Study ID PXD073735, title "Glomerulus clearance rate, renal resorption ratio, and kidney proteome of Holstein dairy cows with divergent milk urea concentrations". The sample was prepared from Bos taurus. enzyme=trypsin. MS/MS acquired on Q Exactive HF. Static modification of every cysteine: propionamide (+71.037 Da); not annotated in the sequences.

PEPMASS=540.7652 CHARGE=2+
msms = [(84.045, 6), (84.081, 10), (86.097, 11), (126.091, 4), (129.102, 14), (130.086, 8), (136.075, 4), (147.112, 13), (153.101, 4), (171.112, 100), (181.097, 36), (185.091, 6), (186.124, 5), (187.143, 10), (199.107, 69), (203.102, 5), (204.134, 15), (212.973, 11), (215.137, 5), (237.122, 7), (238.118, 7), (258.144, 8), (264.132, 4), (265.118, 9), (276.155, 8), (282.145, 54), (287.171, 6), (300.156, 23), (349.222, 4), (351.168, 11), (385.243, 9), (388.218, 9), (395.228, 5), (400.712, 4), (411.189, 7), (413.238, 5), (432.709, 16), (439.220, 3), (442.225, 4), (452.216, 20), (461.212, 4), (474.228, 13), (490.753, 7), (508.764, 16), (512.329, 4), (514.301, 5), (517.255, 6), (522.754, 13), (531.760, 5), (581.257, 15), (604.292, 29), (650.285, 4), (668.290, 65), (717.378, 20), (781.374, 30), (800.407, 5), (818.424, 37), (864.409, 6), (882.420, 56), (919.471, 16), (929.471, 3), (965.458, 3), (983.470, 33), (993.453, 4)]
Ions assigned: 147.112 y1 +K, 204.134 y2 +G, 351.168 y3 +M(ox), 452.216 y4 +T, 581.257 y5 +E, 668.290 y6 +S, 781.374 y7 +L, 882.420 y8 +T, 983.470 y9 +T, 199.107 b2 +PT, 300.156 b3 +T, 413.238 b4 +L, 129.102 y1-H2O, 130.086 y1-NH3, 186.124 y2-H2O, 287.171 y3-CH4SO, 388.218 y4-CH4SO, 604.292 y6-CH4SO, 650.285 y6-H2O, 717.378 y7-CH4SO, 818.424 y8-CH4SO, 864.409 y8-H2O, 432.709 y8-H2O^2, 919.471 y9-CH4SO, 965.458 y9-H2O, 181.097 b2-H2O, 282.145 b3-H2O, 395.228 b4-H2O, 171.112 a2, 385.243 a4, 508.764 precursor-CH4SO^2, 531.760 precursor-H2O^2, 185.091 TT-H2O internal, 187.143 TL-CO internal, 203.102 TT internal, 215.137 TL internal, 84.045 immonium E-H2O, 84.081 immonium K-NH3, 86.097 immonium L/I
Proposed peptides:
- PTTLSETM(ox)GK, 99%
Calculated mass: 1079.5169 Da | Precursor error: -1.0 ppm | Cleavages seen: 9 of 9 | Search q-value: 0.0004 | Measured neutral mass: 1079.516 Da | Stretches of unproven order: none